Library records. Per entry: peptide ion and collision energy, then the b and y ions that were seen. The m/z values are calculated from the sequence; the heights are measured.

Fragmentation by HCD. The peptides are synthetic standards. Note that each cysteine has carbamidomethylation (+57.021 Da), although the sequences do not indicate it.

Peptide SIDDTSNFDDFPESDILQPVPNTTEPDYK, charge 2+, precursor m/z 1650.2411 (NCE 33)
310.176 26 y2
522.256 100 y4
1064.490 99 y9
1260.611 78 y11

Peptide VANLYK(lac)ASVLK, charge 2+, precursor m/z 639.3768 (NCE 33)
147.113 61 y1
171.113 100 b2
260.197 5 y2
285.156 32 b3
359.265 4 y3
398.240 6 b4
446.297 7 y4
517.334 11 y5
589.843 29 y10^2
717.451 21 y6
832.456 4 b7
880.514 51 y7
993.598 10 y8
1018.557 7 b9
1107.641 21 y9
1178.678 9 y10

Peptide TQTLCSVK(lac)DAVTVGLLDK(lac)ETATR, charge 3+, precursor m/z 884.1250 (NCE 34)
175.119 100 y1
230.114 16 b2
276.167 20 y2
289.151 9 y5^2
503.264 56 y8^2
577.294 9 y5
777.410 13 y6
892.437 19 y7
1005.521 14 y8
1175.627 64 y10

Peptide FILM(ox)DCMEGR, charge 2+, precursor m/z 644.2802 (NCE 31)
175.119 100 y1
232.140 39 y2
261.160 99 b2
374.244 20 b3
457.662 10 y7^2
492.223 18 y4
796.337 6 b6

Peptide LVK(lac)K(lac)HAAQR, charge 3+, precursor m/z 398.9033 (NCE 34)
175.119 48 y1
213.160 4 b2
291.659 30 y5^2
303.178 8 y2
374.215 24 y3
391.717 21 y6^2
445.252 59 y4
491.775 54 y7^2
541.309 18 y8^2
582.311 100 y5
782.427 56 y6
982.543 5 y7

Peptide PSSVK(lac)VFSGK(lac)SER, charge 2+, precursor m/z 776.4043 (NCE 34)
175.119 14 y1
185.092 16 b2
272.124 26 b3
304.162 2 y2
371.193 14 b4
391.194 5 y3
571.309 23 b5
591.310 5 y4
591.312 5 y9^2
648.331 16 y5
670.377 6 b6
735.363 35 y6
882.432 100 y7
904.477 1 b8
981.500 88 y8
1161.615 1 b10
1181.616 74 y9
1280.684 17 y10
1367.717 22 y11
1454.749 18 y12